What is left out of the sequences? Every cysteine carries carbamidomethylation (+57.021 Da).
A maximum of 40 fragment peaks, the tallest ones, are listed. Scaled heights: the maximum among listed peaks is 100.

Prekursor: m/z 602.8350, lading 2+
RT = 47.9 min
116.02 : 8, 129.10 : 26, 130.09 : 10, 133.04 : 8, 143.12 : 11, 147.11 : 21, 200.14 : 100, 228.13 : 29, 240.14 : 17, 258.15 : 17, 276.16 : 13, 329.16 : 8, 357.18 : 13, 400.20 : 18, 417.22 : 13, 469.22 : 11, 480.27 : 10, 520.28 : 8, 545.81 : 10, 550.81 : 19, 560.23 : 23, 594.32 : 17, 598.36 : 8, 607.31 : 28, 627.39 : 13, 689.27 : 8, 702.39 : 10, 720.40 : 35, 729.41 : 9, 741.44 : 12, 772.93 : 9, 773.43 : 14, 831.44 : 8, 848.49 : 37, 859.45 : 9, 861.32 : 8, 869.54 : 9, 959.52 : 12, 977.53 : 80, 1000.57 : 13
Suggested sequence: NIEKISMLEK
Confidence: very high, 99%
Chemical formula: C52H93N13O17S
Monoisotopic mass: 1203.6533 Da
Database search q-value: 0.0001
Residues the ladder does not order: M7-L8
Explained peaks: 147.11 is y1, 276.16 is y2, 520.28 is y4, 607.31 is y5, 720.40 is y6, 848.49 is y7, 977.53 is y8, 545.81 is y9++, 228.13 is b2, 357.18 is b3, 598.36 is b5, 129.10 is y1-H2O, 130.09 is y1-NH3, 258.15 is y2-H2O, 702.39 is y6-H2O, 959.52 is y8-H2O, 480.27 is y8-H2O++, 200.14 is a2, 594.32 is precursor-NH3++

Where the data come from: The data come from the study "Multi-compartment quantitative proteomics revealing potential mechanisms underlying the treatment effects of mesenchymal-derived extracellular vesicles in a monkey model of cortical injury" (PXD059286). Organism(s): Macaca mulatta. Experimental condition: material: depleted plasma; health: cortical injury of primary motor cortex; time: 14 days after injury (before second infusion). Protein digestion was performed with trypsin. Instrument: Orbitrap Fusion Lumos, HCD.